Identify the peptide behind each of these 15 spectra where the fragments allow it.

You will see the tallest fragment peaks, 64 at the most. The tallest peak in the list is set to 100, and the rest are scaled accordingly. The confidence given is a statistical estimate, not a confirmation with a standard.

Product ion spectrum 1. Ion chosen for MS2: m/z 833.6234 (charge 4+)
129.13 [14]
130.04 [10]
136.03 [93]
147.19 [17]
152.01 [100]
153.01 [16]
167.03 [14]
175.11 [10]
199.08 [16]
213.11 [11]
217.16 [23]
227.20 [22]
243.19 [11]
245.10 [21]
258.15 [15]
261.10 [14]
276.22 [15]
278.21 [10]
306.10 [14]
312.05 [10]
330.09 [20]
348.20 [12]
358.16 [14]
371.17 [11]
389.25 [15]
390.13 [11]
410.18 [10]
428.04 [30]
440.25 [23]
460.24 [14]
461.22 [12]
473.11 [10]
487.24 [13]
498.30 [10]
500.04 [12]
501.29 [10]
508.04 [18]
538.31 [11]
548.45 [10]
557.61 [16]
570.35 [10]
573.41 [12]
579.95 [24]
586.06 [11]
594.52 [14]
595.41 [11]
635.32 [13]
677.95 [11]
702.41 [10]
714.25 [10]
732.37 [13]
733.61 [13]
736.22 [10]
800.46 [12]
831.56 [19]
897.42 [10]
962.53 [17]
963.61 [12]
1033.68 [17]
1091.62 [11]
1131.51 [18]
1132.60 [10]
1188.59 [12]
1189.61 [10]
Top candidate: KLES(+79.97)PPPSTNPFLEDETT(+79.97)PEMEELALEK
Certainty: tentative, 55%
Other candidates: KLES(+79.97)PPPSTNPFLEDET(+79.97)TPEMEELALEK, speculative, 20%; KLESPPPS(+79.97)TNPFLEDETT(+79.97)PEMEELALEK, speculative, 5%
The peaks do not settle the modification site.
Fragment annotation, assuming the first: 440.25 [b4-98] | 831.56 [y7] | 1131.51 [b10] | 147.19 [y1] | 962.53 [y8] | 258.15 [y2-18] | 389.25 [y3] | 276.22 [y2] | 460.24 [y4 or b9-98^2] | 129.13 [y1-18] | 732.37 [b6] | 635.32 [b5] | 963.61 [y8+i] | 1188.59 [y10] | 800.46 [y13^2 or b14-18^2] | 573.41 [y5] | 1091.62 [y9] | 371.17 [b3 or y3-18] | 538.31 [b4] | 702.41 [y6] | 1132.60 [b10+i] | 1189.61 [y10+i]

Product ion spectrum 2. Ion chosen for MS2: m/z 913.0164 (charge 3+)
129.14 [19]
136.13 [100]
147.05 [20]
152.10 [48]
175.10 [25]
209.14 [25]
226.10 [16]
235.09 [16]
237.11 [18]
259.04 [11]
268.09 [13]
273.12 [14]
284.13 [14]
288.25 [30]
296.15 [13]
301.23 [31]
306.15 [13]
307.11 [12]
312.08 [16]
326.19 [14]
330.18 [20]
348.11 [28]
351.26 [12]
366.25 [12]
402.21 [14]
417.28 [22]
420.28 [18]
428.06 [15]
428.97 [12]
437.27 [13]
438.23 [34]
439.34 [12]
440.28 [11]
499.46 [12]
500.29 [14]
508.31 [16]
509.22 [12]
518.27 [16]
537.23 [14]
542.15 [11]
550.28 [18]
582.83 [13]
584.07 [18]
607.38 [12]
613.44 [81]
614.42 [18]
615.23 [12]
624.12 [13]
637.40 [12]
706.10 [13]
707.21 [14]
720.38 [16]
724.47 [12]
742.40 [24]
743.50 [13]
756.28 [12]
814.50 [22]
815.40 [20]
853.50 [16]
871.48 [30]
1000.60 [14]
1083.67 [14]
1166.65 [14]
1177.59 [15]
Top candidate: YHHVNS(+79.97)YDEDDTT(+79.97)EEEPVEIR
Certainty: tentative, 45%
Other candidates: YHHVNSYDEDDT(+79.97)T(+79.97)EEEPVEIR, speculative, 35%; YHHVNS(+79.97)YDEDDT(+79.97)TEEEPVEIR, speculative, 10%; YHHVNSY(+79.97)DEDDTT(+79.97)EEEPVEIR, speculative, 5%
The peaks do not settle the modification site.
Fragment annotation, assuming the first: 136.13 [immonium Y] | 613.44 [y5] | 438.23 [b3] | 301.23 [b2] | 871.48 [y7] | 288.25 [y2] | 209.14 [y3^2] | 175.10 [y1] | 742.40 [y6] | 417.28 [y3] | 614.42 [y5+i] | 720.38 [b6-98] | 853.50 [y7-18] | 537.23 [b4] | 273.12 [a2] | 1000.60 [y8] | 326.19 [b5^2] | 743.50 [y6+i] | 439.34 [b3+i] | 724.47 [y6-18]

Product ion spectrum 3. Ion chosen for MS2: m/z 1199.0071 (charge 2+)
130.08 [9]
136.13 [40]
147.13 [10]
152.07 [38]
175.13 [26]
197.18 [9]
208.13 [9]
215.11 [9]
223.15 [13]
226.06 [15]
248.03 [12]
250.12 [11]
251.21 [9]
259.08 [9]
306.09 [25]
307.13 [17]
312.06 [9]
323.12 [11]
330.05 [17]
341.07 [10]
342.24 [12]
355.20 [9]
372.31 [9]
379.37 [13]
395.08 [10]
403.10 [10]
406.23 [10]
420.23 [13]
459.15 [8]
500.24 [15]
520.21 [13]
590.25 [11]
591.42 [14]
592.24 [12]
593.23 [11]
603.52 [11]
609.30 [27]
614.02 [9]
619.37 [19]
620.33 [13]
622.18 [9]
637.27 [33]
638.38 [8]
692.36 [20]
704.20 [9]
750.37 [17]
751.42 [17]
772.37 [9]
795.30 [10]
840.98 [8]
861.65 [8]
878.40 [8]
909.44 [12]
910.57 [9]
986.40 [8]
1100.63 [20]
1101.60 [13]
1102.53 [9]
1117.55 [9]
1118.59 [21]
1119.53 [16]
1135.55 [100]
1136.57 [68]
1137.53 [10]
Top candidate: unknown

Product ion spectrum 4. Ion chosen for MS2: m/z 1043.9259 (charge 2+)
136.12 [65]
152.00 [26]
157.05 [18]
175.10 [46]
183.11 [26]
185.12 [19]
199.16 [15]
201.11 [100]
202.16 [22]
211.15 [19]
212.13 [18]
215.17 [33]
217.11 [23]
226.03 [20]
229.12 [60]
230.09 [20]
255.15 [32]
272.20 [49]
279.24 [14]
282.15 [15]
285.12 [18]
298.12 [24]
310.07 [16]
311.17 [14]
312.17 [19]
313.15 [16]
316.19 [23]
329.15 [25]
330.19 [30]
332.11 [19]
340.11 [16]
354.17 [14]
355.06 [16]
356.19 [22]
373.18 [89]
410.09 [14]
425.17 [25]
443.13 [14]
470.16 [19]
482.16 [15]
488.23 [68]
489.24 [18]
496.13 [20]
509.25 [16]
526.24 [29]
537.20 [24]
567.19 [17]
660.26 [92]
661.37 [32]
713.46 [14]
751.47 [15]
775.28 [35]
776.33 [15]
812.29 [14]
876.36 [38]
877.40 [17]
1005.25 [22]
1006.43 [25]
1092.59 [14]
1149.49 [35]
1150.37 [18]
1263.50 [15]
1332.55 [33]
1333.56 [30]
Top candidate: EVVDTLS(+79.97)NGSETDGDDTPR
Certainty: tentative, 55%
Other candidates: EVVDT(+79.97)LSNGSETDGDDTPR, tentative, 45%
The peaks do not settle the modification site.
Fragment annotation, assuming the first: 201.11 [a2] | 660.26 [y6] | 373.18 [y3] | 488.23 [y4] | 229.12 [b2] | 272.20 [y2] | 175.10 [y1] | 876.36 [y8] | 1149.49 [y11] | 775.28 [y7] | 1332.55 [y13-98] | 661.37 [y6+i] | 255.15 [y2-17] | 1333.56 [y13-98+i] | 526.24 [b5-18] | 425.17 [b4-18] | 356.19 [y3-17] | 211.15 [b2-18] | 157.05 [y1-18] | 1150.37 [y11+i] | 489.24 [y4+i] | 877.40 [y8+i] | 310.07 [b3-18] | 1263.50 [y12] | 776.33 [y7+i] | 443.13 [b4]

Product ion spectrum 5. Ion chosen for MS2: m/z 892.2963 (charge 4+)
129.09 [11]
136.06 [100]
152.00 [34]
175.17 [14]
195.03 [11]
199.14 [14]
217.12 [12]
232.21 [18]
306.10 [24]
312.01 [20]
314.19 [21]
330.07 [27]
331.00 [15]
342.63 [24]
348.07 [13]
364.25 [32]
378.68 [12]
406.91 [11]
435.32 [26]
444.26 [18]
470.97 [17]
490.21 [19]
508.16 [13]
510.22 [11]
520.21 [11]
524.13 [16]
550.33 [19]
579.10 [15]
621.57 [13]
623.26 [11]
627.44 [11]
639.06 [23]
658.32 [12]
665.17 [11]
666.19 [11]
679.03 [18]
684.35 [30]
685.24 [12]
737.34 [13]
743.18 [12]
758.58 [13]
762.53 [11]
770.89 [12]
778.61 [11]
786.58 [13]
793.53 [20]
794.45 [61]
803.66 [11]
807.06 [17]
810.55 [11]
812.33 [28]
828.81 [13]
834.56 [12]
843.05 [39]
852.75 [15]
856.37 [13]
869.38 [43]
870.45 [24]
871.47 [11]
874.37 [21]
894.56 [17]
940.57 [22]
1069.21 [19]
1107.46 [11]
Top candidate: unassigned

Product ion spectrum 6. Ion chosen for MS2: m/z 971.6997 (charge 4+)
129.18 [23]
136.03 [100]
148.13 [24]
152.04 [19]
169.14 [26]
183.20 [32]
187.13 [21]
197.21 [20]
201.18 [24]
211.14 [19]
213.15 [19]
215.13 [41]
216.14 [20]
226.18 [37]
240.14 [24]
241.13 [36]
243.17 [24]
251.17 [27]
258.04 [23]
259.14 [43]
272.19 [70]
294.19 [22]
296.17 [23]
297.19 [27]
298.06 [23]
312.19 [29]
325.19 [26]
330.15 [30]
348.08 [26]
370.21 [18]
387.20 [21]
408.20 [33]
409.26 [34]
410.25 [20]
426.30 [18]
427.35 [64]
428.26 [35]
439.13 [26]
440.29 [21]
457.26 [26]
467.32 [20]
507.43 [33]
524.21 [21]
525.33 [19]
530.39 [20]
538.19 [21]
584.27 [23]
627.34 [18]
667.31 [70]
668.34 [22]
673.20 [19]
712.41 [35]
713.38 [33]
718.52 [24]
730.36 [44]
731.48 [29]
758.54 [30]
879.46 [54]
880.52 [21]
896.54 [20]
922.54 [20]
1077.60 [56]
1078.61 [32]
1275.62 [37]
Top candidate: not identified

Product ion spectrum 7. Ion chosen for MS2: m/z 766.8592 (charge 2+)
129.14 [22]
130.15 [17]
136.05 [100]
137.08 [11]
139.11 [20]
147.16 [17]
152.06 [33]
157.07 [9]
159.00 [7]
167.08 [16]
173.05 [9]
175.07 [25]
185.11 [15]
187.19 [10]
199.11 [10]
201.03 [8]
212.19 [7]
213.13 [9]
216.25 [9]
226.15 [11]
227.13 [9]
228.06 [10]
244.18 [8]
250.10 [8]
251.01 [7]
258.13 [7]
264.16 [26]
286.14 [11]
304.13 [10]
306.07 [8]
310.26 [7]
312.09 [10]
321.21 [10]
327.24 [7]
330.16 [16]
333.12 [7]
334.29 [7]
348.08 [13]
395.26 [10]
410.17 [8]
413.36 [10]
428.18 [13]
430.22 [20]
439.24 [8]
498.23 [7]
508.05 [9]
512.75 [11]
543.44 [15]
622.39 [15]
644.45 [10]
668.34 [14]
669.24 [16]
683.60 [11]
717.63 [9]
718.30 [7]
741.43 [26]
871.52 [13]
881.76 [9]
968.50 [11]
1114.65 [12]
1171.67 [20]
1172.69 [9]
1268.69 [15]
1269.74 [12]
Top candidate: S(+79.97)PPGAGDTQVLPASR
Certainty: firm, 98%
Fragment annotation: 264.16 [b3-98] | 175.07 [y1] | 1171.67 [y12] | 430.22 [y4] | 167.08 [b2-98] | 543.44 [y5] | 1268.69 [y13] | 871.52 [y8] | 1269.74 [y13+i] | 1114.65 [y11] | 968.50 [y9-18] | 683.60 [y14^2] | 321.21 [b4-98] | 1172.69 [y12+i] | 157.07 [y1-18] | 244.18 [y2-18] | 334.29 [a3] | 333.12 [y3]

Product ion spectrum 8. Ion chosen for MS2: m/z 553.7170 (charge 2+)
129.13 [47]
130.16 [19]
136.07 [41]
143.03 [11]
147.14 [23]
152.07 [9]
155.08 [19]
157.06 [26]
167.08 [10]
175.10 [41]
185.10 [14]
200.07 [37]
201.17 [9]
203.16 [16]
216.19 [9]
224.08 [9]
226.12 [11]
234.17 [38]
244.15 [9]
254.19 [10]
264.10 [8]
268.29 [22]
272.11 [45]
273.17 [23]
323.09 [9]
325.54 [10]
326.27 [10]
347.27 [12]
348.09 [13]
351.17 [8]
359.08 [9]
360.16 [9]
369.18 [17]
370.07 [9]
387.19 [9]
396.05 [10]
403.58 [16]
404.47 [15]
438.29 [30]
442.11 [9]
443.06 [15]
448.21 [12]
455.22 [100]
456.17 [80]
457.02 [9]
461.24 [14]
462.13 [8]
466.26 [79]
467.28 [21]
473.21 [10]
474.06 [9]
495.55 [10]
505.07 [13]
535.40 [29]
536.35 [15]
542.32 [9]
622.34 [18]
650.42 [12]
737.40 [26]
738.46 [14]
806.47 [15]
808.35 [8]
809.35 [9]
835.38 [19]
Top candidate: SDS(+79.97)DSSTLSK
Certainty: good, 95%
Fragment annotation: 129.13 [y1-18] | 272.11 [b3-98] | 175.10 [a2] | 234.17 [y2] | 535.40 [y5] | 737.40 [y7] | 147.14 [y1] | 268.29 [y5^2] | 622.34 [y6] | 369.18 [y7^2] | 203.16 [b2] | 806.47 [y8-98] | 738.46 [y7+i] | 185.10 [b2-18] | 347.27 [y3] | 448.21 [y4] | 370.07 [b3] | 216.19 [y2-18] | 387.19 [b4-98]

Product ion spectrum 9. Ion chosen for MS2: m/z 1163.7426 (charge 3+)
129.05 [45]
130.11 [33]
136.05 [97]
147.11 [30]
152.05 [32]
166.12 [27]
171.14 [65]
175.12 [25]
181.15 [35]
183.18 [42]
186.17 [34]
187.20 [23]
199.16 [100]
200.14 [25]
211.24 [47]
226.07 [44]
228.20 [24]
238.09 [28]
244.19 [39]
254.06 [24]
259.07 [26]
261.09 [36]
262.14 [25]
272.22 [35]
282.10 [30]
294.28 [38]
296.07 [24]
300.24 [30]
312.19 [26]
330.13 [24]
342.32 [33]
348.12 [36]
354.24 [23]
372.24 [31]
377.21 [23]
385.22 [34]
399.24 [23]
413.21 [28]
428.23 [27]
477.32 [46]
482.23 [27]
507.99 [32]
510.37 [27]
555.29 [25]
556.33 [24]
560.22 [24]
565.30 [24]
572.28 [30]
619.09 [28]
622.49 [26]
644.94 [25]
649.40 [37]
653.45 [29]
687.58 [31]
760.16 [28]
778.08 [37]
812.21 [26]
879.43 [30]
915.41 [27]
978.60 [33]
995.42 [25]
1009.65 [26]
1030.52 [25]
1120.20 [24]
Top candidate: none found

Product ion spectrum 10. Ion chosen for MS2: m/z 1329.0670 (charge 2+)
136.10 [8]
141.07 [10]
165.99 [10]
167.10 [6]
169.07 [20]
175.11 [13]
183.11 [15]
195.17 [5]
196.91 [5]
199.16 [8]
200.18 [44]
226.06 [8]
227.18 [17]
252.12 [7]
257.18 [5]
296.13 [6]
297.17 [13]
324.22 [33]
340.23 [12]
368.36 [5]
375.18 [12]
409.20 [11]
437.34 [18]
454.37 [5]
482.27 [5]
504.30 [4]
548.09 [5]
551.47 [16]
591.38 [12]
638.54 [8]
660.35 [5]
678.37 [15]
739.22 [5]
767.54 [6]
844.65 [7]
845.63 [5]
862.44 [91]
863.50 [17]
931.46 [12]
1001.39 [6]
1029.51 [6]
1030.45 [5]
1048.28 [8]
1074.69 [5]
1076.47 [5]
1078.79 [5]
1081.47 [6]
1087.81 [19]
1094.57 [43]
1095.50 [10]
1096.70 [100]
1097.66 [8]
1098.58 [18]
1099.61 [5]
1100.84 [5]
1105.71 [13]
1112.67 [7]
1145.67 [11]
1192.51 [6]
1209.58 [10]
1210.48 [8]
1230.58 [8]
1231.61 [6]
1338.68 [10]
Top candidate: AQPAPPELNSESEDYS(+79.97)PSSSETVR
Certainty: firm, 98%
Fragment annotation: 1096.70 [y20-98^2] | 862.44 [y8] | 200.18 [b2] | 1094.57 [y10-98] | 437.34 [a5] | 863.50 [y8+i] | 678.37 [y6] | 183.11 [b2-17] | 175.11 [y1] | 297.17 [b3] | 591.38 [y5] | 340.23 [a4] | 931.46 [y9-98] | 375.18 [y3] | 1145.67 [y20^2] | 1095.50 [y10-98+i] | 1209.58 [y11-98] | 1338.68 [y12-98] | 1048.28 [y19-98^2 or y18^2] | 1210.48 [y11-98+i] | 136.10 [immonium Y] | 1192.51 [y10] | 1029.51 [y9] | 660.35 [y6-18] | 368.36 [b4] | 257.18 [y2-17] | 504.30 [y4]

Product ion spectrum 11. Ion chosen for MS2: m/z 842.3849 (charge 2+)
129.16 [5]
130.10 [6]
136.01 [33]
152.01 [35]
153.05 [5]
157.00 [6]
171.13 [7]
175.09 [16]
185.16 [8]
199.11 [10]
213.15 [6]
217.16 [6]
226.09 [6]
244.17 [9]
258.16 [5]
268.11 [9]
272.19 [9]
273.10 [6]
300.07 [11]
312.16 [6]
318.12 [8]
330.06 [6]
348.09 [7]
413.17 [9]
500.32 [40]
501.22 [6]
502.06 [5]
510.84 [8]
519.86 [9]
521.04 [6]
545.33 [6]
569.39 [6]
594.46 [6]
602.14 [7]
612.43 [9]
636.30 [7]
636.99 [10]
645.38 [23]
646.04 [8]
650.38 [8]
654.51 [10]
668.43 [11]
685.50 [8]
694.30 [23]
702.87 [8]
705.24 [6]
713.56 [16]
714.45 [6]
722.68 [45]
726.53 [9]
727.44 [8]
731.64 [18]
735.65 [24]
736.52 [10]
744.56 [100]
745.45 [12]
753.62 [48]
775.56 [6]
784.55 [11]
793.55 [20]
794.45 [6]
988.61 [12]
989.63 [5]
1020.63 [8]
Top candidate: TPS(+79.97)ISPVRVS(+79.97)PNNR
Certainty: tentative, 50%
Other candidates: TPSIS(+79.97)PVRVS(+79.97)PNNR, speculative, 25%; TPS(+79.97)IS(+79.97)PVRVSPNNR, speculative, 15%; T(+79.97)PSISPVRVS(+79.97)PNNR, speculative, 10%
The peaks do not settle the modification site.
Fragment annotation, assuming the first: 500.32 [y4] | 645.38 [b6-18] | 694.30 [y12-98^2] | 793.55 [prec-98^2] | 175.09 [y1] | 668.43 [y6-98] | 199.11 [b2] | 272.19 [y2-17] | 268.11 [b3-98] | 1020.63 [y9-98] | 348.09 [b3-18] | 171.13 [a2] | 501.22 [y4+i] | 569.39 [y5-98] | 157.00 [y1-18]

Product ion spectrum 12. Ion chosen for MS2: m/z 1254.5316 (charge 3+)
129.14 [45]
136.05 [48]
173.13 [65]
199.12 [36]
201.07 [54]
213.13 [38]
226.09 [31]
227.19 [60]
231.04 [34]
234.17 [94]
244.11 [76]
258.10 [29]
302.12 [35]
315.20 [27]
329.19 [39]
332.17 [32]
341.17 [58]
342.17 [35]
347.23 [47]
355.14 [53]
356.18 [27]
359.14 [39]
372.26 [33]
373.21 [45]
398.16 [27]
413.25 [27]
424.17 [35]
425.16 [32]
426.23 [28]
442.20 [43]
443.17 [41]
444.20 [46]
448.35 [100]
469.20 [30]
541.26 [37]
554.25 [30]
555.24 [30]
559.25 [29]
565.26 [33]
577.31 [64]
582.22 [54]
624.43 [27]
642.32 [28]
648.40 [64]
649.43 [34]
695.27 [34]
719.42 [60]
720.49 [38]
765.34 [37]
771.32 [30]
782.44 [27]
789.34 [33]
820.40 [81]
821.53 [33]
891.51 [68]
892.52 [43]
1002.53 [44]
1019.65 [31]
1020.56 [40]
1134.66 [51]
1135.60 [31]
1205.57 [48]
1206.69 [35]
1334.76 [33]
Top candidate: SLQDDTEPENGSDIS(+79.97)SAENEQTEADQATAAETLSK
Certainty: speculative, 35%
Other candidates: SLQDDTEPENGSDISS(+79.97)AENEQTEADQATAAETLSK, speculative, 35%; SLQDDTEPENGS(+79.97)DISSAENEQTEADQATAAETLSK, speculative, 25%
The peaks do not settle the modification site.
Fragment annotation, assuming the first: 448.35 [y4] | 234.17 [y2] | 820.40 [y8] | 891.51 [y9] | 173.13 [a2] | 577.31 [y5] | 648.40 [y6] | 719.42 [y7] | 201.07 [b2] | 1134.66 [y11] | 1205.57 [y12] | 347.23 [y3] | 444.20 [b4] | 129.14 [y1-18] | 892.52 [y9+i] | 329.19 [b3] | 541.26 [b5-18] | 1206.69 [y12+i] | 649.43 [y6+i] | 789.34 [b7] | 821.53 [y8+i] | 1334.76 [y13] | 1019.65 [y10] | 1135.60 [y11+i] | 771.32 [b7-18] | 559.25 [b5] | 642.32 [b6-18] | 782.44 [y15^2]

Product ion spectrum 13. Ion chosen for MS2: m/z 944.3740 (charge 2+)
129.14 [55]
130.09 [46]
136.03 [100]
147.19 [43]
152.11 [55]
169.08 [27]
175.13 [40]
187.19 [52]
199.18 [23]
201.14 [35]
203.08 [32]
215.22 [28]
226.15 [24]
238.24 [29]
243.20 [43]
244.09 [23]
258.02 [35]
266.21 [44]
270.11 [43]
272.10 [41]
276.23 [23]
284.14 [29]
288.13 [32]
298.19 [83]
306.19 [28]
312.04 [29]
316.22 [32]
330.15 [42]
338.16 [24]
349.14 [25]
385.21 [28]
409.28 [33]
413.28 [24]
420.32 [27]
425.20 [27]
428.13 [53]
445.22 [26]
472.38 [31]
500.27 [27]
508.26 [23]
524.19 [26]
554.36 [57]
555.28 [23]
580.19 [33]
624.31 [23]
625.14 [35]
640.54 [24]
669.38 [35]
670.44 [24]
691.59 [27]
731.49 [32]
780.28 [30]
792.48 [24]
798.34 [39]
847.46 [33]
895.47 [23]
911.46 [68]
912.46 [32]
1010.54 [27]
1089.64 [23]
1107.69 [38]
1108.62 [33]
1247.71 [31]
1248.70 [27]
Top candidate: DSLEAS(+79.97)PVLEDNS(+79.97)SHK
Certainty: tentative, 55%
Other candidates: DSLEAS(+79.97)PVLEDNSS(+79.97)HK, tentative, 45%
The peaks do not settle the modification site.
Fragment annotation, assuming the first: 298.19 [b3-18] | 911.46 [y8-98] | 554.36 [y5-98 or y10-98^2] | 129.14 [y1-18] | 266.21 [y2-18] | 147.19 [y1] | 175.13 [a2] | 798.34 [y7-98] | 1107.69 [y10-98] | 669.38 [y6-98] | 288.13 [a3] | 316.22 [b3] | 203.08 [b2] | 912.46 [y8-98+i] | 780.28 [b7] | 284.14 [y2] | 1010.54 [y9-98] | 445.22 [b4] | 895.47 [prec-98^2]

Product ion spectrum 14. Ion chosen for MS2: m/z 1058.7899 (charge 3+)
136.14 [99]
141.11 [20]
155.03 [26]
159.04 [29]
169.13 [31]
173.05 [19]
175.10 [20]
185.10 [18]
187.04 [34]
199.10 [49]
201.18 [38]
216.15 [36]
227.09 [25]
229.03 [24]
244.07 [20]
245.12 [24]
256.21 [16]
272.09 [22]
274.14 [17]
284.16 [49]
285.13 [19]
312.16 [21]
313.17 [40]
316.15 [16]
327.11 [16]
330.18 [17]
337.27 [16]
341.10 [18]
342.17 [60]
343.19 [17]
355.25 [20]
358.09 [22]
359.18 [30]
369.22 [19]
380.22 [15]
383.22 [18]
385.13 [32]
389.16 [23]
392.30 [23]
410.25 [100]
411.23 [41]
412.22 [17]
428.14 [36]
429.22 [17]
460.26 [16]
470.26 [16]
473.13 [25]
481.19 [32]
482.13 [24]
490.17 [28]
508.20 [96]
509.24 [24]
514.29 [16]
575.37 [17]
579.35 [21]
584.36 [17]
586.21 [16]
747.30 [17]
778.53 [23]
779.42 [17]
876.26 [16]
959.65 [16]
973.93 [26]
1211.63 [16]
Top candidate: unassigned

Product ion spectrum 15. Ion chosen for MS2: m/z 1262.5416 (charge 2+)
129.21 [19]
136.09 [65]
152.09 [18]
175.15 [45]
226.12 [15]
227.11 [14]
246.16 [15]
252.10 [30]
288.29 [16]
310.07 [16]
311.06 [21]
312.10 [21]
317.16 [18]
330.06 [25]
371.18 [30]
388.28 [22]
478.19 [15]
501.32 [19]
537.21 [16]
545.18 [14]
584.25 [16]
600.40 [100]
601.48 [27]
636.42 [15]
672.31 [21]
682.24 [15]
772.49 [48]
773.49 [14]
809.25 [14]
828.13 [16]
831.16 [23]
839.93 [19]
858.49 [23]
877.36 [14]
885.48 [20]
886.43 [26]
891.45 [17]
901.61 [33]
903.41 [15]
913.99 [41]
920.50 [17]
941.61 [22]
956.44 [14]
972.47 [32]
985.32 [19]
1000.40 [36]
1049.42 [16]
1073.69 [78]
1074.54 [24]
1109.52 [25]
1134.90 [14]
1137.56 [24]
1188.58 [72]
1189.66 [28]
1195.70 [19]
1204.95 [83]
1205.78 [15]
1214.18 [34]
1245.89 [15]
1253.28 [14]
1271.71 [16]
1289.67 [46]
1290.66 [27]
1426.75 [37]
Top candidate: S(+79.97)ASTESGFHNHTDTAEGDVLAAAR
Certainty: tentative, 40%
Other candidates: SAST(+79.97)ESGFHNHTDTAEGDVLAAAR, speculative, 25%; SAS(+79.97)TESGFHNHTDTAEGDVLAAAR, speculative, 20%; SASTES(+79.97)GFHNHTDTAEGDVLAAAR, speculative, 10%
The peaks do not settle the modification site.
Fragment annotation, assuming the first: 600.40 [y6] | 1073.69 [y11] | 1188.58 [y12] | 772.49 [y8] | 1289.67 [y13] | 175.15 [y1] | 913.99 [b18-98^2] | 1426.75 [y14] | 1000.40 [b10-98] | 901.61 [y9] | 972.47 [y10] | 1189.66 [y12+i] | 601.48 [y6+i] | 1290.66 [y13+i] | 886.43 [b9-98] | 1137.56 [b11-98] | 1074.54 [y11+i] | 941.61 [y18^2] | 388.28 [y4] | 672.31 [a7] | 501.32 [y5] | 317.16 [y3] | 1049.42 [y20^2] | 246.16 [y2] | 682.24 [b7-18] | 545.18 [b6-98] | 773.49 [y8+i] | 956.44 [a9]

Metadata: The analysed material came from Mus musculus. The measurements were made on Orbitrap Fusion Lumos. The fragment scans are low resolution (about ±0.5 m/z).